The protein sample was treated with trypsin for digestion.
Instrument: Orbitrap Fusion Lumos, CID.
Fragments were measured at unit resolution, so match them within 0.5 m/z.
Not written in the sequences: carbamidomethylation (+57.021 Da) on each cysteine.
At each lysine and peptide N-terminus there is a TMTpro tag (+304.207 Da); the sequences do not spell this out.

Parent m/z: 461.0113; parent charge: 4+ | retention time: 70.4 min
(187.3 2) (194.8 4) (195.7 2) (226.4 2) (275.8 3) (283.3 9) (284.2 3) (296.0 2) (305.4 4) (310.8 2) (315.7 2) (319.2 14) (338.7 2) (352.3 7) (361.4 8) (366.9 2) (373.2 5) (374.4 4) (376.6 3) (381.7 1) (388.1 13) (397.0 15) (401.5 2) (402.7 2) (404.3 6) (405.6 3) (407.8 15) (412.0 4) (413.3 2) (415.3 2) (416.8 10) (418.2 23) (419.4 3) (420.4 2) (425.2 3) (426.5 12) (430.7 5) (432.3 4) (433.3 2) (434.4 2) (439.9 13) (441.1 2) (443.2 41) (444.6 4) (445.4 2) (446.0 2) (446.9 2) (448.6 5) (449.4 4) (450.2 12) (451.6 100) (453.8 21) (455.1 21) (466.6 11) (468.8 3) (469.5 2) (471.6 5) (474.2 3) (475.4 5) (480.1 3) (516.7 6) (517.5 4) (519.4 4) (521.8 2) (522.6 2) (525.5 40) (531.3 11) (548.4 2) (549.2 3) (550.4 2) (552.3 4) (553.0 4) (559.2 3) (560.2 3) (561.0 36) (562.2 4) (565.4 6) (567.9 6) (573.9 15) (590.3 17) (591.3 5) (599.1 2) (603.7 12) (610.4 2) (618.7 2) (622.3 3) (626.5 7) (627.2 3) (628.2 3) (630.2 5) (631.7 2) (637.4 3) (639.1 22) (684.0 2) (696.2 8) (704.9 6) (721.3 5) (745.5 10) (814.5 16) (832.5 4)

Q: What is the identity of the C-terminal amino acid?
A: Lysine (K)

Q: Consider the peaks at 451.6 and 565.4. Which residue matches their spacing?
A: The peaks are 113.8 apart, matching asparagine (N) with residue mass 114.0.

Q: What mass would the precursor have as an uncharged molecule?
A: 1840.016 Da, where the mass equals 4 times (m/z − 1.00728).

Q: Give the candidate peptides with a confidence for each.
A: {"VADMALHYANK": "99%"}

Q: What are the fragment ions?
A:
- 451.6: y1
- 525.5: y6^2+
- 561.0: y7^2+
- 418.2: y8^3+
- 639.1: b9^2+
- 590.3: b3
- 397.0: b5^2+
- 603.7: b8^2+
- 283.3: y2^2+
- 361.4: b4^2+
- 404.3: b1
- 565.4: y2
- 721.3: b4
- 475.4: b2
- 591.3: b3 13C

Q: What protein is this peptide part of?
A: T-complex protein 1 subunit theta (CCT8, P50990), residues 297 to 307.

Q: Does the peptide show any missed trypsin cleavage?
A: No.

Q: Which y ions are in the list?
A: y1, y2, y6, y7 and y8.

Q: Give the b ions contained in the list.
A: b1, b2, b3, b4, b5, b8 and b9.